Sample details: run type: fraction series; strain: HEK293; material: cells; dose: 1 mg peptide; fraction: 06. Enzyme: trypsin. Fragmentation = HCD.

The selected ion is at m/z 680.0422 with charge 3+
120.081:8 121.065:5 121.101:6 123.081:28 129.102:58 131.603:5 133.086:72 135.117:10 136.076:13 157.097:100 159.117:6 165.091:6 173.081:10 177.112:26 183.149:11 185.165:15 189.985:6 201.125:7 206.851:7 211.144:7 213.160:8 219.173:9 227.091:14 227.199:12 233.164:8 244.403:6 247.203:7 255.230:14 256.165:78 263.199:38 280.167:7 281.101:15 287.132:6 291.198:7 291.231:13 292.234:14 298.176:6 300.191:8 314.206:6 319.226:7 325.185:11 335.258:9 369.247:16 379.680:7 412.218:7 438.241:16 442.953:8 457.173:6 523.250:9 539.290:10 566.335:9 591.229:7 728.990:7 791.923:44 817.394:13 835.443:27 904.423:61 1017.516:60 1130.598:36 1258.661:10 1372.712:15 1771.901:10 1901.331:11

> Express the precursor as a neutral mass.
The expression (m/z − 1.00728) × 3 evaluates to 2037.105 Da.

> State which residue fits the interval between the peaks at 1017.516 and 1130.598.
Delta = 113.082; match: leucine or isoleucine (L/I) (residue mass 113.084).

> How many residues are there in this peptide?
Number of residues: 18.

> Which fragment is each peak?
438.241  y4
539.290  y5 +T
817.394  y7 +MF
904.423  y8 +S
1017.516  y9 +L
1130.598  y10 +L
1258.661  y11 +Q
1372.712  y12 +N
791.923  y14 2+ +PL
835.443  y15 2+ +S
157.097  b1 +(carb)-L
256.165  b2 +V
369.247  b3 +I
129.102  a1
183.149  int(PL-CO)
185.165  int(VI-CO)
211.144  int(PL)
213.160  int(VI)
280.167  int(ISP-H2O)
298.176  int(ISP)
300.191  int(VIS)
314.206  int(LLS)
325.185  int(PLN)
412.218  int(SPLN)
120.081  immonium F

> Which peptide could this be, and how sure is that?
(carb)-LVISPLNQLLSMFTGPHK, 0.99